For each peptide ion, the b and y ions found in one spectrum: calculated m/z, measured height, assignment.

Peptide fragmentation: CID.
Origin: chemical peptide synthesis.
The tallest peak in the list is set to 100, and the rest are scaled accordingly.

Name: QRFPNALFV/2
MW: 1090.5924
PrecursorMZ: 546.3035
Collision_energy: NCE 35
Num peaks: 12
265.155 19 y2
285.167 2 b2
378.239 2 y3
414.230 7 b7^2+
432.235 2 b3
487.764 100 b8^2+
529.288 9 b4
643.331 1 b5
714.368 4 b6
807.440 2 y7
827.452 27 b7
974.521 3 b8

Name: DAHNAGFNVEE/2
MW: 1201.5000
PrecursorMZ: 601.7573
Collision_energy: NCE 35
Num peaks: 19
277.103 21 y2
324.130 2 b3
357.154 2 b7^2+
376.171 6 y3
414.175 6 b8^2+
438.173 3 b4
463.709 23 b9^2+
490.214 18 y4
509.210 10 b5
528.231 100 b10^2+
544.244 13 y10^2+
566.232 10 b6
637.283 3 y5
694.304 5 y6
713.300 28 b7
765.341 2 y7
827.343 15 b8
926.411 85 b9
1055.454 32 b10

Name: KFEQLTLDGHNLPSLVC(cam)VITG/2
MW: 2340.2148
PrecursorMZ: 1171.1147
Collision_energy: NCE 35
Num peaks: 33
549.270 4 y5
646.356 2 b5
648.339 1 y6
698.865 1 b12^2+
741.375 1 y14^2+
747.404 3 b6
847.449 5 b15^2+
848.455 1 y8
860.488 6 b7
896.983 15 b16^2+
945.507 22 y9
969.012 6 y18^2+
975.515 25 b8
976.999 21 b17^2+
1026.533 68 b18^2+
1032.536 3 b9
1033.533 3 y19^2+
1058.591 5 y10
1083.075 100 b19^2+
1107.067 3 y20^2+
1133.599 51 b20^2+
1283.638 9 b11
1309.693 2 y12
1366.715 22 y13
1396.722 52 b12
1481.742 7 y14
1493.775 2 b13
1580.807 2 b14
1594.826 4 y15
1693.891 8 b15
1695.873 5 y16
1792.959 19 b16
1808.958 1 y17

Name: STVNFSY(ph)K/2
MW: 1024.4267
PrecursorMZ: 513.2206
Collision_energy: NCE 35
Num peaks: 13
189.087 17 b2
288.155 4 b3
390.142 10 y2
402.198 11 b4
419.181 38 y6^2+
469.705 8 y7^2+
477.174 46 y3
549.267 10 b5
624.243 42 y4
636.299 1 b6
738.286 100 y5
837.354 68 y6
879.328 1 b7

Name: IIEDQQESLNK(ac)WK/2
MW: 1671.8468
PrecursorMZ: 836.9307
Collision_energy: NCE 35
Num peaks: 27
333.192 31 y2
356.218 9 b3
471.245 13 b4
503.298 41 y3
537.783 2 y8^2+
599.304 18 b5
601.812 5 y9^2+
617.341 100 y4
659.325 5 y10^2+
670.838 2 b11^2+
723.847 41 y11^2+
727.362 28 b6
730.425 32 y5
763.878 4 b12^2+
780.389 15 y12^2+
817.457 96 y6
856.405 29 b7
943.437 18 b8
946.499 78 y7
1056.521 39 b9
1074.558 48 y8
1170.564 21 b10
1202.616 24 y9
1317.643 54 y10
1340.669 45 b11
1446.686 35 y11
1526.749 29 b12

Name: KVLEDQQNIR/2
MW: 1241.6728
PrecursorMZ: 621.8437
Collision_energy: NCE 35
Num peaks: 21
175.119 3 y1
228.171 6 b2
288.203 8 y2
341.255 5 b3
402.246 11 y3
421.224 1 b7^2+
470.297 12 b4
478.246 4 b8^2+
508.262 3 y8^2+
530.305 11 y4
534.788 2 b9^2+
557.796 8 y9^2+
585.324 41 b5
658.363 59 y5
713.383 2 b6
773.390 52 y6
902.433 57 y7
955.484 5 b8
1015.517 100 y8
1068.568 8 b9
1114.585 41 y9

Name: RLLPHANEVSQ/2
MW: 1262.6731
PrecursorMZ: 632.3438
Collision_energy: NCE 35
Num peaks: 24
234.108 15 y2
270.192 7 b2
309.198 2 b5^2+
333.177 3 y3
383.277 60 b3
392.683 1 y7^2+
401.738 13 b7^2+
462.219 3 y4
466.259 50 b8^2+
480.329 4 b4
497.751 3 y9^2+
515.793 100 b9^2+
559.309 55 b10^2+
576.262 8 y5
617.388 29 b5
647.299 5 y6
688.425 26 b6
784.358 5 y7
802.468 10 b7
881.411 75 y8
931.511 16 b8
994.495 3 y9
1030.579 49 b9
1117.611 24 b10

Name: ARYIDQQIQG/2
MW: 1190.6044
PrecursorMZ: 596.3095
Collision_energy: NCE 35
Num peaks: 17
204.098 18 y2
228.146 4 b2
317.182 6 y3
374.193 1 b6^2+
438.222 7 b7^2+
445.241 6 y4
494.764 45 b8^2+
504.293 16 b4
558.793 100 b9^2+
560.791 7 y9^2+
573.299 12 y5
619.320 8 b5
688.326 7 y6
747.378 10 b6
875.437 22 b7
964.473 5 y8
988.521 75 b8

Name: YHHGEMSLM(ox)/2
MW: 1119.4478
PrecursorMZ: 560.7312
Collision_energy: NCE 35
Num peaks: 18
166.053 32 y1
279.137 30 y2
301.130 30 b2
312.630 5 b5^2+
366.169 19 y3
421.666 6 b7^2+
438.188 15 b3
478.208 46 b8^2+
479.199 24 y8^2+
495.210 8 b4
497.210 27 y4
624.253 28 b5
626.252 5 y5
683.274 9 y6
755.293 53 b6
820.333 28 y7
842.325 23 b7
955.409 100 b8

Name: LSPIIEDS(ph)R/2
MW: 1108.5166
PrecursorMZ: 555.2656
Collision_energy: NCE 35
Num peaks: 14
201.123 3 b2
342.117 2 y2
406.681 33 y6^2+
411.260 3 b4
455.208 100 y7^2+
457.144 3 y3
498.724 3 y8^2+
524.344 4 b5
586.187 3 y4
653.387 2 b6
699.271 7 y5
768.414 2 b7
812.355 1 y6
909.408 10 y7

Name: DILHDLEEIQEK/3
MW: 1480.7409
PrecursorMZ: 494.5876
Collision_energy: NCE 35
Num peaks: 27
229.118 13 b2
259.153 7 y4^2+
276.155 7 y2
297.648 4 b5^2+
323.674 2 y5^2+
354.190 5 b6^2+
388.195 4 y6^2+
404.214 36 y3
418.711 29 b7^2+
444.737 5 y7^2+
479.261 5 b4
483.232 24 b8^2+
517.298 38 y4
539.774 7 b9^2+
570.780 13 y9^2+
594.288 18 b5
603.804 5 b10^2+
627.322 100 y10^2+
646.341 58 y5
668.325 4 b11^2+
683.864 7 y11^2+
707.372 13 b6
775.383 18 y6
836.415 11 b7
888.467 4 y7
965.457 15 b8
1003.494 4 y8

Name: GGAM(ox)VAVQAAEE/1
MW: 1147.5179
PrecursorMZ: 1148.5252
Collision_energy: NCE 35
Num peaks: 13
503.228 9 b6
547.236 11 y5
602.297 16 b7
646.304 5 y6
717.341 6 y7
730.355 29 b8
801.392 33 b9
816.410 5 y8
872.429 51 b10
963.445 4 y9
1001.472 100 b11
1034.482 5 y10
1091.504 11 y11

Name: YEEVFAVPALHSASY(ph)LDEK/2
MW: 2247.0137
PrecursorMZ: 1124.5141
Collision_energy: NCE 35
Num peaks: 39
391.182 2 y3
422.156 4 b3
504.266 2 y4
521.224 3 b4
657.292 2 y11^2+
672.335 1 b12^2+
705.819 2 y12^2+
739.330 9 b6
747.296 1 y5
755.353 2 y13^2+
790.871 2 y14^2+
834.328 5 y6
838.398 12 b7
864.406 9 y15^2+
872.885 1 b15^2+
905.365 2 y7
913.940 5 y16^2+
929.427 1 b16^2+
935.451 2 b8
978.461 4 y17^2+
986.940 3 b17^2+
992.397 7 y8
1006.488 3 b9
1042.982 5 y18^2+
1051.461 10 b18^2+
1129.456 2 y9
1242.540 4 y10
1256.631 3 b11
1313.577 7 y11
1343.663 2 b12
1410.630 100 y12
1414.700 4 b13
1501.732 2 b14
1509.698 13 y13
1580.736 6 y14
1727.804 5 y15
1744.762 2 b15
1857.846 1 b16
1972.873 6 b17